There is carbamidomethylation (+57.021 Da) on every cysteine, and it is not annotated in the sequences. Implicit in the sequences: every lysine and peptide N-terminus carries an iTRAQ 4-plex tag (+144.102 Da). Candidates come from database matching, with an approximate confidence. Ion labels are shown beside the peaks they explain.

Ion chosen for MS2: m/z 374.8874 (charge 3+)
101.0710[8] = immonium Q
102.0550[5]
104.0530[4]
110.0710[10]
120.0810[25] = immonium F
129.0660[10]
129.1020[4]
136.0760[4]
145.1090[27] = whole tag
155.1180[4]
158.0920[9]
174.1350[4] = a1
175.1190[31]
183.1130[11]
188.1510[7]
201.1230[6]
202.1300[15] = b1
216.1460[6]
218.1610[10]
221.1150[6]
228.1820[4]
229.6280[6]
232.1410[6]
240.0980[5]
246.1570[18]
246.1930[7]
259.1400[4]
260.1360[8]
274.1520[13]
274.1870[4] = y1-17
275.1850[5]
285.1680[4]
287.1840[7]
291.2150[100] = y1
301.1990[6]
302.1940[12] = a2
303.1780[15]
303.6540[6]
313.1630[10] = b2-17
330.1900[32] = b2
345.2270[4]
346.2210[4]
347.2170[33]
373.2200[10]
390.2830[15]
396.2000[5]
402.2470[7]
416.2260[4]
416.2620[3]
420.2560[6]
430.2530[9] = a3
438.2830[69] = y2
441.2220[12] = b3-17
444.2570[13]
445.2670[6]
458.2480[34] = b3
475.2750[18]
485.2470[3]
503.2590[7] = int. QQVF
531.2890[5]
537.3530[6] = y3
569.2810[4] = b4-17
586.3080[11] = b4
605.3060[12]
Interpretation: GQQQVFK 99%
Theoretical neutral mass: 1121.6437 Da
Mass error: -2.9 ppm
Explained intensity: 50%
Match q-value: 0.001
From protein: Trifunctional enzyme subunit alpha, mitochondrial (Hadha, Q8BMS1)
Position in protein: 400-406
Precursor neutral mass: 1121.640 Da
Residues whose order the peaks leave open: none

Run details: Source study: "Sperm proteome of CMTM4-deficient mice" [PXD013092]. Taxonomy: Mus musculus. Conditions of this sample: material: sperm; itraq mix: Cmtm4 knockout and wild type. Digested with trypsin. The instrument was Q Exactive.